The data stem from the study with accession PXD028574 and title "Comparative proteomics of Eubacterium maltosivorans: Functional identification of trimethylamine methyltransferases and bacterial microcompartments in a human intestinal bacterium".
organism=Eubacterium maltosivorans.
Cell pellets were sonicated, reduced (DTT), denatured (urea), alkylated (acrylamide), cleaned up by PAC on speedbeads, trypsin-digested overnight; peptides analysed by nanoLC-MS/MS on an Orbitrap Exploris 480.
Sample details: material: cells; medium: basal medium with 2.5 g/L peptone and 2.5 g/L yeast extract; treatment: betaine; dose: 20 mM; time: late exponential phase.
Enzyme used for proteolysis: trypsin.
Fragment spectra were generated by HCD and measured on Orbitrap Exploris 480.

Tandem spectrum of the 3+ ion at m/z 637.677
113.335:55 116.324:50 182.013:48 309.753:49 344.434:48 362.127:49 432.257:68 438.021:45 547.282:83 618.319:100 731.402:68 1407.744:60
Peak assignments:
y_4	432.257
y_5	547.282
y_6	618.319
y_7	731.402
Match: GLVNITPDVEAALADSGIR [possible, 60%]
Precursor neutral mass: 1910.009 Da